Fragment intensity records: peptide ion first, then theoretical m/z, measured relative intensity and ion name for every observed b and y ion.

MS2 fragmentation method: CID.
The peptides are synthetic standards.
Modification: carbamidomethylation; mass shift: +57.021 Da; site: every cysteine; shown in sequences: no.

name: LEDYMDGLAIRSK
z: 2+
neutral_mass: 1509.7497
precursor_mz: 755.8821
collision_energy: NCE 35
mz: [234.14, 243.13, 344.23, 358.16, 390.25, 430.25, 503.33, 521.22, 574.37, 577.31, 634.82, 639.31, 652.26, 682.83, 687.45, 699.34, 744.47, 767.29, 824.31, 859.50, 937.40, 990.54, 1008.43, 1121.52, 1153.60, 1268.63, 1277.62, 1364.65]
intensity: [4, 5, 3, 17, 24, 7, 21, 10, 45, 63, 36, 1, 6, 5, 10, 25, 100, 14, 5, 37, 9, 25, 9, 7, 7, 17, 6, 6]
label: ["y2", "b2", "y6(2+)", "b3", "y3", "y8(2+)", "y4", "b4", "y5", "y10(2+)", "y11(2+)", "b11(2+)", "b5", "b12(2+)", "y6", "y12(2+)", "y7", "b6", "b7", "y8", "b8", "y9", "b9", "b10", "y10", "y11", "b11", "b12"]

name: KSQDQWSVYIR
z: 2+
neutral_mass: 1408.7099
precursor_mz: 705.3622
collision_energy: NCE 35
mz: [216.13, 288.20, 294.14, 319.19, 344.19, 387.18, 412.23, 430.70, 451.27, 459.22, 476.26, 480.23, 550.33, 561.76, 587.28, 597.80, 618.31, 637.37, 641.31, 773.36, 823.45, 860.39, 951.50, 959.46, 1066.53, 1122.52, 1194.59, 1235.61, 1281.62]
intensity: [3, 7, 1, 1, 3, 2, 2, 3, 34, 50, 3, 2, 14, 3, 6, 6, 9, 52, 52, 8, 49, 4, 100, 22, 33, 9, 20, 14, 67]
label: ["b2", "y2", "b5(2+)", "y5(2+)", "b3", "b6(2+)", "y6(2+)", "b7(2+)", "y3", "b4", "y7(2+)", "b8(2+)", "y4", "b9(2+)", "b5", "y9(2+)", "b10(2+)", "y5", "y10(2+)", "b6", "y6", "b7", "y7", "b8", "y8", "b9", "y9", "b10", "y10"]

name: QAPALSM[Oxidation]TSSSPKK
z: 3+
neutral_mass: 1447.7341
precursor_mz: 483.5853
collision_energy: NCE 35
mz: [147.11, 186.63, 200.10, 230.15, 273.67, 275.21, 297.16, 317.18, 367.71, 372.26, 441.22, 459.29, 481.28, 484.74, 541.28, 546.32, 568.31, 576.80, 625.33, 633.36, 651.82, 660.85, 734.40, 816.39, 881.44, 968.47, 990.46, 1077.49]
intensity: [1, 1, 5, 1, 1, 1, 1, 1, 2, 2, 7, 5, 1, 2, 14, 6, 2, 12, 100, 8, 4, 3, 9, 1, 1, 1, 1, 1]
label: ["y1", "y3(2+)", "b2", "y4(2+)", "y5(2+)", "y2", "b3", "y6(2+)", "y7(2+)", "y3", "y8(2+)", "y4", "b5", "y9(2+)", "y10(2+)", "y5", "b6", "y11(2+)", "y12(2+)", "y6", "b13(2+)", "y13(2+)", "y7", "b8", "y8", "y9", "b10", "b11"]

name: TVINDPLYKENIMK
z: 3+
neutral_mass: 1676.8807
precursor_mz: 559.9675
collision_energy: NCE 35
mz: [196.12, 201.12, 253.14, 278.15, 314.21, 317.67, 381.71, 391.24, 428.25, 463.24, 505.28, 522.79, 543.28, 568.31, 587.31, 625.83, 634.32, 640.33, 644.33, 682.85, 739.39, 753.41, 762.42, 766.39, 788.92, 916.48, 925.48, 1038.57, 1044.57, 1135.62, 1250.64]
intensity: [1, 5, 1, 1, 1, 1, 1, 1, 1, 1, 1, 1, 2, 6, 1, 2, 1, 1, 1, 6, 100, 1, 1, 1, 1, 1, 1, 1, 1, 1, 1]
label: ["y3(2+)", "b2", "y4(2+)", "y2", "b3", "y5(2+)", "y6(2+)", "y3", "b4", "y7(2+)", "y4", "b9(2+)", "b5", "y9(2+)", "b10(2+)", "y10(2+)", "y5", "b6", "b11(2+)", "y11(2+)", "y12(2+)", "b7", "y6", "b13(2+)", "y13(2+)", "b8", "y7", "y8", "b9", "y9", "y10"]

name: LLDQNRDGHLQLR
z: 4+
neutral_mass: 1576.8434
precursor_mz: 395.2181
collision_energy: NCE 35
mz: [175.12, 208.63, 222.81, 227.18, 265.18, 280.16, 288.20, 332.19, 333.71, 342.20, 350.51, 362.22, 370.20, 370.71, 412.89, 416.26, 419.73, 428.22, 430.89, 451.23, 456.73, 468.58, 470.26, 488.93, 525.26, 529.35, 554.80, 584.30, 618.83, 645.83, 666.40, 676.34, 702.37, 838.45, 855.43, 912.45]
intensity: [1, 1, 1, 4, 1, 1, 1, 1, 1, 1, 1, 7, 1, 1, 3, 1, 1, 1, 1, 100, 1, 1, 1, 44, 1, 1, 1, 1, 1, 1, 1, 1, 1, 1, 1, 1]
label: ["y1", "y3(2+)", "y5(3+)", "b2", "y4(2+)", "y7(3+)", "y2", "y8(3+)", "y5(2+)", "b3", "b9(3+)", "y6(2+)", "y9(3+)", "b6(2+)", "y10(3+)", "y3", "y7(2+)", "b7(2+)", "b11(3+)", "y11(3+)", "b8(2+)", "b12(3+)", "b4", "y12(3+)", "b9(2+)", "y4", "y9(2+)", "b5", "y10(2+)", "b11(2+)", "y5", "y11(2+)", "b12(2+)", "y7", "b7", "b8"]

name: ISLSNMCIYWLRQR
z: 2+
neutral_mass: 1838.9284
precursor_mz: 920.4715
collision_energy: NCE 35
mz: [303.18, 314.21, 401.24, 459.28, 515.28, 572.36, 646.32, 663.33, 720.36, 758.44, 763.87, 769.39, 806.35, 820.41, 833.42, 863.93, 1034.59, 1082.50, 1194.62, 1268.58, 1325.66, 1381.66, 1439.70, 1526.74, 1537.77, 1665.82, 1726.85]
intensity: [36, 2, 10, 20, 33, 15, 21, 47, 42, 40, 56, 14, 28, 100, 27, 95, 18, 5, 16, 13, 11, 11, 7, 4, 54, 60, 1]
label: ["y2", "b3", "b4", "y3", "b5", "y4", "b6", "y9(2+)", "y10(2+)", "y5", "y11(2+)", "b12(2+)", "b7", "y12(2+)", "b13(2+)", "y13(2+)", "y7", "b9", "y8", "b10", "y9", "b11", "y10", "y11", "b12", "b13", "y13"]

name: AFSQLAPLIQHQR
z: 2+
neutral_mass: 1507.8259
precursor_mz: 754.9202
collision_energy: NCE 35
mz: [219.11, 303.18, 306.14, 397.74, 434.20, 440.24, 446.26, 481.78, 538.32, 547.29, 568.30, 602.35, 618.32, 645.87, 681.38, 719.40, 794.46, 828.46, 891.52, 941.55, 962.55, 1069.60, 1075.64, 1203.70, 1206.66, 1290.73, 1334.72]
intensity: [1, 3, 1, 1, 1, 10, 2, 1, 3, 5, 16, 3, 16, 12, 7, 2, 3, 2, 100, 5, 42, 4, 11, 1, 7, 1, 4]
label: ["b2", "y2", "b3", "y6(2+)", "b4", "y3", "y7(2+)", "y8(2+)", "y9(2+)", "b5", "y4", "y10(2+)", "b6", "y11(2+)", "y5", "y12(2+)", "y6", "b8", "y7", "b9", "y8", "b10", "y9", "y10", "b11", "y11", "b12"]

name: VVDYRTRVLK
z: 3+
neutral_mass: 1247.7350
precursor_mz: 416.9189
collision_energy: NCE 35
mz: [147.11, 180.14, 199.14, 258.19, 260.20, 308.71, 314.17, 317.17, 359.27, 386.76, 445.75, 468.29, 495.28, 515.37, 525.81, 551.82, 575.34, 616.41, 633.34, 734.38, 772.52, 890.48, 989.55]
intensity: [1, 1, 6, 1, 1, 1, 4, 1, 1, 1, 1, 45, 1, 1, 100, 10, 35, 1, 1, 1, 1, 1, 1]
label: ["y1", "y3(2+)", "b2", "y4(2+)", "y2", "y5(2+)", "b3", "b5(2+)", "y3", "y6(2+)", "b7(2+)", "y7(2+)", "b8(2+)", "y4", "y8(2+)", "b9(2+)", "y9(2+)", "y5", "b5", "b6", "y6", "b7", "b8"]

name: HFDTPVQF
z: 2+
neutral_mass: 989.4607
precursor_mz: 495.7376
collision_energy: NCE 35
mz: [166.09, 251.11, 294.14, 299.63, 349.17, 393.21, 400.16, 413.20, 490.27, 501.21, 591.31, 598.26, 697.33, 706.34, 825.39, 853.41]
intensity: [34, 2, 25, 16, 36, 2, 4, 100, 1, 4, 2, 3, 41, 1, 60, 1]
label: ["y1", "b4(2+)", "y2", "b5(2+)", "b6(2+)", "y3", "b3", "b7(2+)", "y4", "b4", "y5", "b5", "b6", "y6", "b7", "y7"]

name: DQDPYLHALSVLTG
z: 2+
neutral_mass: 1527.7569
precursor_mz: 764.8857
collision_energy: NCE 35
mz: [244.09, 290.17, 359.12, 389.24, 399.23, 435.19, 456.17, 476.27, 527.25, 537.30, 570.77, 589.36, 619.24, 620.30, 660.39, 676.85, 707.37, 727.37, 732.32, 797.45, 869.38, 910.54, 940.42, 1053.50, 1073.60, 1140.53, 1170.65, 1239.60, 1285.68, 1352.68]
intensity: [1, 9, 2, 2, 2, 2, 1, 5, 4, 3, 2, 2, 7, 21, 2, 52, 11, 100, 20, 2, 2, 10, 2, 13, 1, 6, 4, 31, 6, 3]
label: ["b2", "y3", "b3", "y4", "y8(2+)", "b7(2+)", "b4", "y5", "b9(2+)", "y10(2+)", "b10(2+)", "y6", "b5", "b11(2+)", "y7", "b12(2+)", "y13(2+)", "b13(2+)", "b6", "y8", "b7", "y9", "b8", "b9", "y10", "b10", "y11", "b11", "y12", "b12"]

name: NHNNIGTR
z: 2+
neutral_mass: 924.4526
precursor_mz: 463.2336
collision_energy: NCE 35
mz: [175.12, 240.60, 252.11, 276.17, 297.14, 333.19, 366.15, 376.18, 406.21, 446.27, 480.19, 560.32, 593.28, 650.30, 674.36, 751.35, 811.42]
intensity: [3, 1, 30, 2, 1, 12, 3, 1, 42, 100, 2, 15, 7, 1, 61, 1, 1]
label: ["y1", "b4(2+)", "b2", "y2", "b5(2+)", "y3", "b3", "b7(2+)", "y7(2+)", "y4", "b4", "y5", "b5", "b6", "y6", "b7", "y7"]